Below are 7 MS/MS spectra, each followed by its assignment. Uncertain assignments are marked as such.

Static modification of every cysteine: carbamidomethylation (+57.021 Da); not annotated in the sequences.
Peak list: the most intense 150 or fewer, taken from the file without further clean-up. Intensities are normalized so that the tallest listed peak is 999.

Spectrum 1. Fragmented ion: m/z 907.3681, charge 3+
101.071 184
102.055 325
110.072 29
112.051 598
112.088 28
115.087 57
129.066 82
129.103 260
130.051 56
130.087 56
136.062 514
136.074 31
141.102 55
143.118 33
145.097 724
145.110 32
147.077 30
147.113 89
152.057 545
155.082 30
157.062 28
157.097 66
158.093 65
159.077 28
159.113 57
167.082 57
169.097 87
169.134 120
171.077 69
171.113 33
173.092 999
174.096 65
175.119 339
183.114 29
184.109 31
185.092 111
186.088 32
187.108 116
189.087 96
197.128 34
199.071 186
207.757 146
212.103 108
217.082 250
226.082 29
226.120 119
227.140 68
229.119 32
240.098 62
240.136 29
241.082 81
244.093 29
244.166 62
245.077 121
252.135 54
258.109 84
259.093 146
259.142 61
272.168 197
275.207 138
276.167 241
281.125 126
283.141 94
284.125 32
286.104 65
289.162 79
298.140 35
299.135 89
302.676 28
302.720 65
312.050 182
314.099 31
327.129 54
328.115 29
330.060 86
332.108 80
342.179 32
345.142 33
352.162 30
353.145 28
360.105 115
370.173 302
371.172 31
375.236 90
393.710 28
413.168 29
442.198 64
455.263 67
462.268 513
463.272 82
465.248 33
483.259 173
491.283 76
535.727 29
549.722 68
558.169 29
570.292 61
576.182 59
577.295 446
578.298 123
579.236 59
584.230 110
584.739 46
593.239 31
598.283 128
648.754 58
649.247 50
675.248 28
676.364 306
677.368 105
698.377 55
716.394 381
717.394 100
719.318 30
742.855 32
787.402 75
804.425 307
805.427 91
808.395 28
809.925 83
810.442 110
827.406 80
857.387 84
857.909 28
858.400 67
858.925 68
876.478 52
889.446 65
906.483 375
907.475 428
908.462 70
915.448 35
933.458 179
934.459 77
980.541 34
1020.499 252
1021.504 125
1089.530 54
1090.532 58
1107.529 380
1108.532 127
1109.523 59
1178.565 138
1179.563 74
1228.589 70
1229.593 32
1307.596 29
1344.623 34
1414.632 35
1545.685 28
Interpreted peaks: no ion series assigned
Candidates: unassigned

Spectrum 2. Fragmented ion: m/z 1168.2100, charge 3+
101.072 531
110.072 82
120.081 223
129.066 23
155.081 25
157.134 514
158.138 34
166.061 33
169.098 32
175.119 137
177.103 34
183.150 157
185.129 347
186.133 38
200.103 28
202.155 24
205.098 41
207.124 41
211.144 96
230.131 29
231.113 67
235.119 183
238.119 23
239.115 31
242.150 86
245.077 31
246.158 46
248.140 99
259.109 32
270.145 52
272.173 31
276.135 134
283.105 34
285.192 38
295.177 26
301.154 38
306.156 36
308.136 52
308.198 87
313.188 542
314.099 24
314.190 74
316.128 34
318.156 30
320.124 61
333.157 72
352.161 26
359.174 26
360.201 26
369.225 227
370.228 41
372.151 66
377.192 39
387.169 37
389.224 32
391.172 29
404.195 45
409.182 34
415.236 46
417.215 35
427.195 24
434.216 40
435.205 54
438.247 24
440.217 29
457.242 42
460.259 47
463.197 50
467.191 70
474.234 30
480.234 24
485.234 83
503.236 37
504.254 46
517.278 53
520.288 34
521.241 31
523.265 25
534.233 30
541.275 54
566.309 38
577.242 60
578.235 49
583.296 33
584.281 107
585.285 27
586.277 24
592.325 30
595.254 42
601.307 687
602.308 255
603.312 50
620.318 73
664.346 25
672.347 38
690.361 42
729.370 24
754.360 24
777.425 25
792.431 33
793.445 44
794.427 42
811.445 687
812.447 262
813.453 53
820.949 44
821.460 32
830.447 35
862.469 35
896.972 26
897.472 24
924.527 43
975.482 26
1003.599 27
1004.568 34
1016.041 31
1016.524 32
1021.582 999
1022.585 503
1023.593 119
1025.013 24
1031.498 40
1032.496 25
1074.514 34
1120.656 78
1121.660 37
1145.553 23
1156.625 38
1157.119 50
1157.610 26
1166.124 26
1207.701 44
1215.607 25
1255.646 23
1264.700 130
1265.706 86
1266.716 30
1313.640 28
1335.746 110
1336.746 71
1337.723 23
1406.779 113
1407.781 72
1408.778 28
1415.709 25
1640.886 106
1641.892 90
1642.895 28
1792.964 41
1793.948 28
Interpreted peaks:
101.07 imm. Q
110.07 imm. H
120.08 imm. F
129.07 int AG
155.08 int PG
157.13 a2
158.14 a2 M+1
169.10 int PA
175.12 y1
177.10 int FG-28
183.15 int PI-28
185.13 b2
186.13 b2 M+1
200.10 int AAG
205.10 int FG
207.12 int PH-28
211.14 int PI
235.12 int PH
239.12 int TH
242.15 int IQ
245.08 int DE
246.16 y2
248.14 int QF-28
259.11 int GSN
276.14 int QF
285.19 a3
295.18 b3-18
301.15 y6^2+
306.16 int PHA
308.20 int PIP
313.19 b3
314.19 b3 M+1
320.12 int GFD
333.16 int QFG
352.16 int FGF
360.20 y3
377.19 int PHAA
389.22 int IQF
427.20 int PGSNA
434.22 int PHAAG
460.26 b4
467.19 int FGFD
504.25 y5
517.28 b5
520.29 int PAITH
521.24 int PHAAGS
583.30 y6-18
584.28 y6-17
585.29 y6-17 M+1
601.31 y6
602.31 y6 M+1
603.31 y6 M+2
664.35 b6
811.45 y8
812.45 y8 M+1
813.45 y8 M+2
820.95 y17^2+
821.46 y17^2+ M+1
862.47 y18-98^2+
924.53 y9
1021.58 y10
1022.59 y10 M+1
1023.59 y10 M+2
1120.66 y11
1121.66 y11 M+1
1264.70 y13
1265.71 y13 M+1
1266.72 y13 M+2
1313.64 y26-98^2+
1335.75 y14
1336.75 y14 M+1
1406.78 y15
1407.78 y15 M+1
1408.78 y15 M+2
1640.89 y17
1641.89 y17 M+1
1642.90 y17 M+2
Candidates:
1. AIQFGFDES(+79.97)PAITHST(+79.97)PHAAGSVPIPIPGSNAR (prob. 50%)
2. AIQFGFDESPAIT(+79.97)HST(+79.97)PHAAGSVPIPIPGSNAR (prob. 10%)
3. AIQFGFDES(+79.97)PAITHS(+79.97)TPHAAGSVPIPIPGSNAR (prob. 10%)
4. AIQFGFDESPAITHS(+79.97)T(+79.97)PHAAGSVPIPIPGSNAR (prob. 10%)

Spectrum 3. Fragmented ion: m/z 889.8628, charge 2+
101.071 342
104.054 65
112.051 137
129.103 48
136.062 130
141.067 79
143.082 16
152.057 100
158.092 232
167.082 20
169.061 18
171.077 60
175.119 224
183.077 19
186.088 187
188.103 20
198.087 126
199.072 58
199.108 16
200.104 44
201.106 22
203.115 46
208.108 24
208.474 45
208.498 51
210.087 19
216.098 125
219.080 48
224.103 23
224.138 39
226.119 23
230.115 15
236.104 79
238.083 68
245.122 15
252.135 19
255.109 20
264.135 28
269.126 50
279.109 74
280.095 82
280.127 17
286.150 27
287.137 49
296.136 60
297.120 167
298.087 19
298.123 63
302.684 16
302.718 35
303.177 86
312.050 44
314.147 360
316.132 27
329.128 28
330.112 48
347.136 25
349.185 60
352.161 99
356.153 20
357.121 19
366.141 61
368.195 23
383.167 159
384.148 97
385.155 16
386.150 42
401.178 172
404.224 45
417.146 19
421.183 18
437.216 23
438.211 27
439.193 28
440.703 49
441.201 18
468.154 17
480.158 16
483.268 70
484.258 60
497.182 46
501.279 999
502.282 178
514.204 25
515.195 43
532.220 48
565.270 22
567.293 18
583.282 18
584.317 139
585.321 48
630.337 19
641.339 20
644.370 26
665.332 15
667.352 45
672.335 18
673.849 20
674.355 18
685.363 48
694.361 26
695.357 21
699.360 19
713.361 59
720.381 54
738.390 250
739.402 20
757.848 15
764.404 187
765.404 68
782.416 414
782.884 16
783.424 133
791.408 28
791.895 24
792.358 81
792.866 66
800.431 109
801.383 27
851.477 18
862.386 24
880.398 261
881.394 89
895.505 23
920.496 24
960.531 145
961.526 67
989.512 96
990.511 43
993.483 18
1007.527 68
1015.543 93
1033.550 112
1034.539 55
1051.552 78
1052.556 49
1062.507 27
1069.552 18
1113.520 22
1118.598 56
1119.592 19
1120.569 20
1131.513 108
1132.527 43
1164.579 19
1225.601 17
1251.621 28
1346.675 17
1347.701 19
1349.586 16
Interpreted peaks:
101.07 imm. Q
104.05 imm. M
158.09 a2
169.06 b2-17
175.12 y1
186.09 b2
188.10 int QS-28
198.09 int QS-18
199.11 int PT
200.10 int AQ
216.10 int QS
219.08 int SM
230.12 int TQ
269.13 int AQS-18
286.15 a3
287.14 int AQS
296.14 b3-18
297.12 b3-17
298.12 b3-17 M+1
303.18 y2
314.15 b3
329.13 int QSM-18
347.14 int QSM
383.17 b4-18
384.15 b4-17
385.16 b4-17 M+1
401.18 b4
404.22 y3
440.70 y7^2+
441.20 y7^2+ M+1
483.27 y4-18
484.26 y4-17
501.28 y4
502.28 y4 M+1
514.20 b5-18
515.20 b5-17
532.22 b5
584.32 y5-98
585.32 y5-98 M+1
685.36 y6-98
782.42 y7-98
783.42 y7-98 M+1
862.39 y7-18
880.40 y7
881.39 y7 M+1
895.51 y8-98
993.48 y8
1062.51 y9-98
Candidates:
1. NAQSMSS(+79.97)LPTT(+79.97)PTQR (prob. 60%)
2. NAQSMS(+79.97)SLPTT(+79.97)PTQR (prob. 35%)

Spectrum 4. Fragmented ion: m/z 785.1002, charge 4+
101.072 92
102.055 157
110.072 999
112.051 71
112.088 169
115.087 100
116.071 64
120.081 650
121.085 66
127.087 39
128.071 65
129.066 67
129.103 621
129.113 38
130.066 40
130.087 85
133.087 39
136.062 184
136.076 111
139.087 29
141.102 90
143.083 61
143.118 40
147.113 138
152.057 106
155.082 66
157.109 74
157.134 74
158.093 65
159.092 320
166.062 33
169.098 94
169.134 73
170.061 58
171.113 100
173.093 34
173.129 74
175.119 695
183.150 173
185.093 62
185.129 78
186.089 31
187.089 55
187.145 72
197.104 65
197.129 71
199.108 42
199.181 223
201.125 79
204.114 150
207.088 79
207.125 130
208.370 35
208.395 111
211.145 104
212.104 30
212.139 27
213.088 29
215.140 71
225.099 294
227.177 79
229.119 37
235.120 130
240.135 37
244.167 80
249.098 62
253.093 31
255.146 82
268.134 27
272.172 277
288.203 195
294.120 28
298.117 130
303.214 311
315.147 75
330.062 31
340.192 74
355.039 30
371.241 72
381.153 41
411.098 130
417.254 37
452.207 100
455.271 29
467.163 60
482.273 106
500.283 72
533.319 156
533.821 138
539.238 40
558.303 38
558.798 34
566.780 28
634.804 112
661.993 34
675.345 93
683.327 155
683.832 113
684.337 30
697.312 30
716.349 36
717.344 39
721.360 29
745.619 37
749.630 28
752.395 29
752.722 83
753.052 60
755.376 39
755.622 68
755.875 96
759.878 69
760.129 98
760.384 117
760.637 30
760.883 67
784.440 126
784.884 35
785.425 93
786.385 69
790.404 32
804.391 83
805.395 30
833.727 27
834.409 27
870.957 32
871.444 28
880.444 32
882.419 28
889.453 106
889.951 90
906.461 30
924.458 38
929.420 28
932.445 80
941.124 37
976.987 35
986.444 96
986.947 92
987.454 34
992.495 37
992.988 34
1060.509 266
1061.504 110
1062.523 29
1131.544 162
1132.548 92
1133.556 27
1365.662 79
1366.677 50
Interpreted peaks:
101.07 imm. Q
102.06 imm. E
110.07 imm. H
112.09 imm. R-17
129.11 imm. R
157.11 y1-18
158.09 y1-17
159.09 imm. W
175.12 y1
298.12 b2-17
303.21 y2
315.15 b2
417.25 y3
452.21 b3
539.24 b4
634.80 y11^2+
675.35 y5
683.33 y12^2+
683.83 y12^2+ M+1
684.34 y12^2+ M+2
790.40 y14^2+
804.39 y6
805.40 y6 M+1
880.44 y16-18^2+
889.45 y16^2+
889.95 y16^2+ M+1
932.45 y7
986.44 y8-17
987.45 y8-17 M+1
992.50 y18-98^2+
992.99 y18-98^2+ M+1
1060.51 y9
1061.50 y9 M+1
1062.52 y9 M+2
1131.54 y10
1132.55 y10 M+1
1133.56 y10 M+2
1365.66 y12
1366.68 y12 M+1
Candidates:
1. WQHSPDGM(+15.99)VHS(+79.97)PTLTPHAGAQEEENKR at M+2 (prob. 85%)
2. WQHS(+79.97)PDGM(+15.99)VHSPTLTPHAGAQEEENKR at M+2 (prob. 5%)
Mods: oxidation on M8 and phosphorylation on S11
Elemental formula: C129H196N41O47PS

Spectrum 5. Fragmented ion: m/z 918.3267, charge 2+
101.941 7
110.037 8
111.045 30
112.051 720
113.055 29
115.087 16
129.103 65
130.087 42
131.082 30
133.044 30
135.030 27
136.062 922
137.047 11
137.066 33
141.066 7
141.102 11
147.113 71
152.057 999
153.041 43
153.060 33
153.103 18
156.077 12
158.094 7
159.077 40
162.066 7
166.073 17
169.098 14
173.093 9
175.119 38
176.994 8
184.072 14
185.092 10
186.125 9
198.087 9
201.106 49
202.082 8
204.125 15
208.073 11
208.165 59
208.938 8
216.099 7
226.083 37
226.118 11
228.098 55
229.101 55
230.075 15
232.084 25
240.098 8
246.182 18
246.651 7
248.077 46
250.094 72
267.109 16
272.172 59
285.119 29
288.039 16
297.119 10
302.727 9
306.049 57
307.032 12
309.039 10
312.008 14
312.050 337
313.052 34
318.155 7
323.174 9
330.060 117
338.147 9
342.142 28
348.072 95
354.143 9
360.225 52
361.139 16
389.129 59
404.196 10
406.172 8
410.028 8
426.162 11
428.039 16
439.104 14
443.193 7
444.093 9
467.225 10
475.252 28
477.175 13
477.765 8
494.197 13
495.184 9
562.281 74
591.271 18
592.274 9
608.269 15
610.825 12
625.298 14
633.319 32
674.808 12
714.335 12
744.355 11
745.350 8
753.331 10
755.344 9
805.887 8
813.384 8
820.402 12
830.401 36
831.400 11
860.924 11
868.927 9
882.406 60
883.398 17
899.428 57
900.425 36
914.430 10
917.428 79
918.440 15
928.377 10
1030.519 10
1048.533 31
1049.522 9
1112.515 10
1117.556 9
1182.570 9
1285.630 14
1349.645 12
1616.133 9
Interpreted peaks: no ion series assigned
Candidates: unidentified

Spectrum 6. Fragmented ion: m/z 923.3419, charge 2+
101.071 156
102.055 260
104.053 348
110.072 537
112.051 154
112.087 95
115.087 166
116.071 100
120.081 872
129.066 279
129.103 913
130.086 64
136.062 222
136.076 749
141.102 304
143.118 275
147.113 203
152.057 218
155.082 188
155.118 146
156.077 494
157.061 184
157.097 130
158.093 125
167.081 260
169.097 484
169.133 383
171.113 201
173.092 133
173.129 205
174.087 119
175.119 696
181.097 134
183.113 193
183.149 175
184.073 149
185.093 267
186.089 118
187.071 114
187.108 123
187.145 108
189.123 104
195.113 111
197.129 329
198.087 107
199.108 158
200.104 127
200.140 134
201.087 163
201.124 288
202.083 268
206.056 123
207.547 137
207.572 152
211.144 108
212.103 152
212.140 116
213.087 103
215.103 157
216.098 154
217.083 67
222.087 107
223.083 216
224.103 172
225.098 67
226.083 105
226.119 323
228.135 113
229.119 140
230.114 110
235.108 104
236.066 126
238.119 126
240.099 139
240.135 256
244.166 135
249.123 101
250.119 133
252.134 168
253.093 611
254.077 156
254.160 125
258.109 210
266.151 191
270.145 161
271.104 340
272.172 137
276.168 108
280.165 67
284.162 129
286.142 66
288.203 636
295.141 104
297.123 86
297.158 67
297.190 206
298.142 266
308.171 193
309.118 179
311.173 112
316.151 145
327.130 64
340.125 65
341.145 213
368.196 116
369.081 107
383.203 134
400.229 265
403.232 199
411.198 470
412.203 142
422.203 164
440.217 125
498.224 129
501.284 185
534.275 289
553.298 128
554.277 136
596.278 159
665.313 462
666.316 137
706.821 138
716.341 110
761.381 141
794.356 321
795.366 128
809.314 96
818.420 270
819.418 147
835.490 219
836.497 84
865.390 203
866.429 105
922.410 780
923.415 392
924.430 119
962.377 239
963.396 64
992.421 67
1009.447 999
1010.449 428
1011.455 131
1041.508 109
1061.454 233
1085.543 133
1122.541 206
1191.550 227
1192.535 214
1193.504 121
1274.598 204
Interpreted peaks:
102.06 imm. E
104.05 imm. M
112.09 imm. R-17
174.09 a2
184.07 b2-18
202.08 b2
271.10 b3-98
288.20 y2
369.08 b3
403.23 y3
534.28 y4
596.28 y11-98^2+
665.31 y5
666.32 y5 M+1
794.36 y6
795.37 y6 M+1
865.39 y7
992.42 y9-17
1009.45 y9
1010.45 y9 M+1
1011.46 y9 M+2
1122.54 y10
1191.55 y11-98
1192.54 y11-98 M+1
Candidates:
1. NSS(+79.97)STS(+79.97)LSGAEMMDRL (prob. 45%)
2. NSSS(+79.97)TS(+79.97)LSGAEMMDRL (prob. 20%)
3. NS(+79.97)SSTS(+79.97)LSGAEMMDRL (prob. 10%)
4. NSSST(+79.97)S(+79.97)LSGAEMMDRL (prob. 10%)

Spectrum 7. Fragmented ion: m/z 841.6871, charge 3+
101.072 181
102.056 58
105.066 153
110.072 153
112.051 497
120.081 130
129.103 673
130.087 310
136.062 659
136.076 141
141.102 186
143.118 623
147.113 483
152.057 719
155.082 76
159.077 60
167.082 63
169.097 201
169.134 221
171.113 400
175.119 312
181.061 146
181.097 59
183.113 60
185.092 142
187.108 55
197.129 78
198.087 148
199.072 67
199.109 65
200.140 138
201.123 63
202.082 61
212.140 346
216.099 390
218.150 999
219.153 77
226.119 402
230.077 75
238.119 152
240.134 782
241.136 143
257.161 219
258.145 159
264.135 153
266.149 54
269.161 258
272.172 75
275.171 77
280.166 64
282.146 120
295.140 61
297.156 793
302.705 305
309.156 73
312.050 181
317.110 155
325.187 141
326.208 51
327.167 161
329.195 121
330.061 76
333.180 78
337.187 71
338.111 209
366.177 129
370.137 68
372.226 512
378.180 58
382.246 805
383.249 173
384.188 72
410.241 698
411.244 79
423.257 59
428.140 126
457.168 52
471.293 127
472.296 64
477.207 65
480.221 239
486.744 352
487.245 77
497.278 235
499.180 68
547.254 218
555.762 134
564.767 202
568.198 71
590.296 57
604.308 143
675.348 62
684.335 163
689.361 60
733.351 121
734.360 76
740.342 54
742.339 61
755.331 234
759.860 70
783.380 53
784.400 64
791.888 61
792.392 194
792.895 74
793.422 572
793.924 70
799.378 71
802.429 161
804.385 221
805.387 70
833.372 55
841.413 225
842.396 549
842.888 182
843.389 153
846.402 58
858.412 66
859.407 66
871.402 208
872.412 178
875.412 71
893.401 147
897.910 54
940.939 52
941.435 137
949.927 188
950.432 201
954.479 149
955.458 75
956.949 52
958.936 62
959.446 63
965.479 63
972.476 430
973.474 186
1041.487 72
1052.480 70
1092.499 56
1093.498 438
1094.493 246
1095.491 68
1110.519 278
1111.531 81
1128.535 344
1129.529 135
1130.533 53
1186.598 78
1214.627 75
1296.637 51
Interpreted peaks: no ion series assigned
Candidates: no reliable match

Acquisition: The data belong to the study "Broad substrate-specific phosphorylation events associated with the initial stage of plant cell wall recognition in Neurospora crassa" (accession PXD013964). Sampled organism(s): Neurospora crassa. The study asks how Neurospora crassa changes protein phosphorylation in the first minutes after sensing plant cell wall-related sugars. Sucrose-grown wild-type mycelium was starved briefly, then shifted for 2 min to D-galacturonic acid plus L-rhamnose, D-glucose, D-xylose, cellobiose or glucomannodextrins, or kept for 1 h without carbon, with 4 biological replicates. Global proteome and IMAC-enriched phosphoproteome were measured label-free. The data come from Q Exactive.